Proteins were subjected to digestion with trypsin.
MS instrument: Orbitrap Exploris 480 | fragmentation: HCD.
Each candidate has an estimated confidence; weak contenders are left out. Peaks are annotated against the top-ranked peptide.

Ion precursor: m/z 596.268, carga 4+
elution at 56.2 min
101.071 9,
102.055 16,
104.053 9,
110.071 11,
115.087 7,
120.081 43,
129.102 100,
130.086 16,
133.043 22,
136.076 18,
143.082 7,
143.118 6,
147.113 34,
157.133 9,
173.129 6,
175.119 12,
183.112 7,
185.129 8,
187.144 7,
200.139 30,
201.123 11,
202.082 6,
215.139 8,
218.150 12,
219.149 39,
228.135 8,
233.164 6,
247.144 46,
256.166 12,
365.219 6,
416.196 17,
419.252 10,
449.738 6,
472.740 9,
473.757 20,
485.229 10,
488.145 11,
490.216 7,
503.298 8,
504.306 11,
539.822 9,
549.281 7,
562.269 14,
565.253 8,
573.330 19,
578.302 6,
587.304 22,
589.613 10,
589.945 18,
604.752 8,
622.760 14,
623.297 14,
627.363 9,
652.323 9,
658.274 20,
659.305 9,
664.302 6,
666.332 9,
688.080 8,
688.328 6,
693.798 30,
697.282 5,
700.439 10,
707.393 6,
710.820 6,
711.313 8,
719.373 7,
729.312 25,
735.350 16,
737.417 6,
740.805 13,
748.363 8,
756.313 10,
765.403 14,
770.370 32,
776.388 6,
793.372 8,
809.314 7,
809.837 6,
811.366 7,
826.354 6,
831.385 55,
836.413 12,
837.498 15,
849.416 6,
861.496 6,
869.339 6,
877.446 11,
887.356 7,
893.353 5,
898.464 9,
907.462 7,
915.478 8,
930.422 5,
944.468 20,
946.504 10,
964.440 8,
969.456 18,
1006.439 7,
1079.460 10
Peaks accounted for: 175.119 = y1 +R; 549.281 = y4 +TC[Carbamidomethyl]L; 664.302 = y5 +D; 735.350 = y6 +A; 969.456 = y8 +PH; 485.229 = y8(2+); 565.253 = y9(2+) +C[Carbamidomethyl]; 622.760 = y10(2+) +D; 658.274 = y11(2+) +A; 693.798 = y12(2+) +A; 729.312 = y13(2+) +A; 652.323 = b6; 765.403 = b7 +L; 748.363 = b7-NH3; 110.071 = imm. H; 120.081 = imm. F; 133.043 = imm. C(cam)
Candidate sequences:
1. VPHNFGLC[Carbamidomethyl]AAADC[Carbamidomethyl]PHADTC[Carbamidomethyl]LR - 99%
Mods: carbamidomethylation on C8, carbamidomethylation on C13 and carbamidomethylation on C19
Elemental formula: C99H152N32O31S3
Explained intensity: 21%
Measured neutral mass: 2381.043 Da
Residues whose order the peaks leave open: V1-G6, P14-H15, T18-L20
Apparently also in the isolation window: IAAVHAIANLAK [z=2] - 147.113 = y1; 185.129 = b2; 218.150 = y2; 256.166 = b3; 700.439 = y7; 837.498 = y8; 861.496 = b9